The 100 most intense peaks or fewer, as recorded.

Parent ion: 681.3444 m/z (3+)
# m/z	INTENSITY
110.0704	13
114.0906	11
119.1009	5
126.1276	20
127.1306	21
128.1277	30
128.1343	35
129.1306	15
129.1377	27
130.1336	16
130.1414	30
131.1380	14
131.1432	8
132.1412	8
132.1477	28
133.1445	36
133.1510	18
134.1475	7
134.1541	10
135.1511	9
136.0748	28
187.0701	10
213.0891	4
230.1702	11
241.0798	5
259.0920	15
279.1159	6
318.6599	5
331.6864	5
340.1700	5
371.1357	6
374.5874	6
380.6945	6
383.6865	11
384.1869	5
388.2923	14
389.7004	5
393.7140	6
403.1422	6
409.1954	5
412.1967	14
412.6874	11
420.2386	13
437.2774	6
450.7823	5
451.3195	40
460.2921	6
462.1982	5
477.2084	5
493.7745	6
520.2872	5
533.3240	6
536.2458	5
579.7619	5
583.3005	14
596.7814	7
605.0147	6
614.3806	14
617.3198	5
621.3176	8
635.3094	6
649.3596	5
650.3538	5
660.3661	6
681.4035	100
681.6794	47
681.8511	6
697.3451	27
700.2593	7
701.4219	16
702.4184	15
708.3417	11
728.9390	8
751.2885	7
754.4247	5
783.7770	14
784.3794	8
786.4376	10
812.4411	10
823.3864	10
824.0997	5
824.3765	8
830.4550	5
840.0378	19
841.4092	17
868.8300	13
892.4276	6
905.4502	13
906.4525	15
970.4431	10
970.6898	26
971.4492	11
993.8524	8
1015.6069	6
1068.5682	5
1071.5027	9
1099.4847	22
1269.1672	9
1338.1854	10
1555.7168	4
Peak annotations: 451.3195 is y1; 614.3806 is y2; 701.4219 is y3; 830.4550 is y4; 420.2386 is b1; 583.3005 is b2; 697.3451 is b3; 784.3794 is b4; 841.4092 is b5; 970.4431 is b6; 1099.4847 is b7; 812.4411 is y4-18; 621.3176 is y8-17^2; 823.3864 is b5-18; 824.3765 is b5-17; 403.1422 is internal SGEE; 136.0748 is Y immonium; 126.1276 is tag reporter; 127.1306 is tag reporter; 128.1277 is tag reporter; 128.1343 is tag reporter; 129.1306 is tag reporter; 129.1377 is tag reporter; 130.1336 is tag reporter; 130.1414 is tag reporter; 131.1380 is tag reporter; 131.1432 is tag reporter; 132.1412 is tag reporter; 132.1477 is tag reporter; 133.1445 is tag reporter; 133.1510 is tag reporter; 134.1475 is tag reporter; 134.1541 is tag reporter; 135.1511 is tag reporter; 971.4492 is b6 M+1
Call: [+304.2071]-DYNSGEELESYK[+304.2071] (0.99)
PTMs: a TMTpro tag on the N-terminus and a TMTpro tag on K12
Chemical formula: C77[13C]14H138N16[15N]4O32
Bond coverage: 11 of 11
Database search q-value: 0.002
From protein: Serine-threonine kinase receptor-associated protein (STRAP, Q9Y3F4)
Position in protein: 251-262
Taxon: Homo sapiens
Peptide ends: one end was not made by the enzyme

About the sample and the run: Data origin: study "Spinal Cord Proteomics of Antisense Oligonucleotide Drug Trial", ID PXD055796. The specimen is from Homo sapiens. Experimental condition: run type: fraction series; material: spinal cord tissue; extract: high-pH reversed-phase peptide fraction; fraction: 43. Peptides were generated by digestion with trypsin. The peptide ions were fragmented by HCD; the mass spectrometer was Orbitrap Astral.